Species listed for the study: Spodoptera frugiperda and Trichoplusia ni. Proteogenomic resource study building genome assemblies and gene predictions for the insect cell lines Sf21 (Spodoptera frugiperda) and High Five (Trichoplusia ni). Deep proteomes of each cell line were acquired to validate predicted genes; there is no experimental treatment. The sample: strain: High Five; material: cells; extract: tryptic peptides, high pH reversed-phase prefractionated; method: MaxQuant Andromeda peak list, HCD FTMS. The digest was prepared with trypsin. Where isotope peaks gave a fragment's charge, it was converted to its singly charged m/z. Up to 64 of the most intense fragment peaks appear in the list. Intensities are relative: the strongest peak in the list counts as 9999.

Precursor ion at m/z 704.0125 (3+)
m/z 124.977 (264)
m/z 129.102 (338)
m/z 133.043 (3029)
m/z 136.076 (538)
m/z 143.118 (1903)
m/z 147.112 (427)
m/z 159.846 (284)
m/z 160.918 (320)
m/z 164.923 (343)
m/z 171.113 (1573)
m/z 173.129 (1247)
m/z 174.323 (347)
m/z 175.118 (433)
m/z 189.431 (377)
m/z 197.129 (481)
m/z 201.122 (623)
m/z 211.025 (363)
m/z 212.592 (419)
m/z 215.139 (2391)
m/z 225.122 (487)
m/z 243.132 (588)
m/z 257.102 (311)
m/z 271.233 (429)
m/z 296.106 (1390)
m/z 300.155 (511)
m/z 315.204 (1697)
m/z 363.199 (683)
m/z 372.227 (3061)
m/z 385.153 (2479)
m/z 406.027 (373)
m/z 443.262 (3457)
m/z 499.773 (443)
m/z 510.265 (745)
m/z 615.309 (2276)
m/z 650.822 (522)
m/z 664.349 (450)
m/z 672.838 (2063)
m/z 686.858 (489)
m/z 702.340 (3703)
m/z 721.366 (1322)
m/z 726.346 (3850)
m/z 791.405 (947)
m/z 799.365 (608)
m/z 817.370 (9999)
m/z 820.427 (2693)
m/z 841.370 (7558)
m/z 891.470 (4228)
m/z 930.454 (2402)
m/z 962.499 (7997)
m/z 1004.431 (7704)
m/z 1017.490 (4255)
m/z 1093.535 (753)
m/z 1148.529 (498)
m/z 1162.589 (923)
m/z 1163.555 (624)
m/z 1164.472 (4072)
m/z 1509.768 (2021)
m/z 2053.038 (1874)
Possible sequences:
- AVEVQHGVAAMSLDSGDAGPAK, 99%
PTMs: none; Precursor mass error: -0.2 ppm; Bonds covered: 16 of 21; From protein: Constitutive coactivator of PPAR-gamma-like protein 1 isoform X1 (LOC113502610, A0A7E5WH63); Taxon: Trichoplusia ni; Order taken from the database: A1-V2, V4-H6, G16-D17, P20-A21
Peaks accounted for:
| m/z | ion |
|---|---|
| 147.112 | y1 |
| 315.204 | y3 |
| 372.227 | y4 |
| 443.262 | y5 |
| 615.309 | y7 |
| 702.340 | y8 |
| 817.370 | y9 |
| 930.454 | y10 |
| 1017.490 | y11 |
| 1148.529 | y12 |
| 171.113 | b2 |
| 300.155 | b3 |
| 664.349 | b6 |
| 721.366 | b7 |
| 820.427 | b8 |
| 891.470 | b9 |
| 962.499 | b10 |
| 1093.535 | b11 |
| 129.102 | y1-H2O |
| 201.122 | y2-NH3 |
| 799.365 | y9-H2O |
| 510.265 | b5-NH3 |
| 1162.589 | b12-H2O |
| 1163.555 | b12-NH3 |
| 143.118 | a2 |